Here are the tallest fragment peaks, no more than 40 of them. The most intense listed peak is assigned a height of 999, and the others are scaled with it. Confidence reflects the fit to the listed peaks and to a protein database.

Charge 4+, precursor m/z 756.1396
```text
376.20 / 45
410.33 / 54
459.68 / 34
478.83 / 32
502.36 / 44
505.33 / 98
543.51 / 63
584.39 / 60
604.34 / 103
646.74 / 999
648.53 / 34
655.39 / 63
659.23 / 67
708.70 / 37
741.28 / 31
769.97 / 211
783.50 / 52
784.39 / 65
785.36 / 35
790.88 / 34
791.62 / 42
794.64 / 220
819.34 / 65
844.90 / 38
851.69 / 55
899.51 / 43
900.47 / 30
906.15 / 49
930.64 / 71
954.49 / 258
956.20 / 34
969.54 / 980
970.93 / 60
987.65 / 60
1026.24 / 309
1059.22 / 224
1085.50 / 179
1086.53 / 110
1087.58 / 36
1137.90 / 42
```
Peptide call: (tmt)-IAAVAEDGEPC(cam)VTYIGADGAGHYVK(tmt)
Posterior probability: 90%
Formula: C128[13C]8H211N31[15N]2O42S | Explained intensity: 33% | Bonds covered: 7 of 24 | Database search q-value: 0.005 | Protein match: 6-phosphogluconate dehydrogenase, decarboxylating (gnd, P00350) | Protein's organism: Escherichia coli | Precursor neutral mass: 3020.529 Da
Fragment ions:
376.20: y1
584.39: b4
646.74: y16(3+)
655.39: b5
784.39: b6
785.36: b6 iso1
790.88: y13(2+)
899.51: b7
900.47: b7 iso1
1085.50: b9
1086.53: b9 iso1

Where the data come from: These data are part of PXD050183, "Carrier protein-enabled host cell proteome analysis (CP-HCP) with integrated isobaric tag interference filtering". Taxon: Escherichia coli. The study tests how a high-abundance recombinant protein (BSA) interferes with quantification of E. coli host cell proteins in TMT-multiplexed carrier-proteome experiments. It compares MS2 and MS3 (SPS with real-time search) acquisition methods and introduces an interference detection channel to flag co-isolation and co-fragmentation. Recorded for this sample: strain: DH5-alpha; material: cell lysate digest; medium: LB broth. Proteolysis: trypsin. Spectra were recorded on Orbitrap Fusion using CID fragmentation. Fragments were measured at unit resolution, so match them within 0.5 m/z.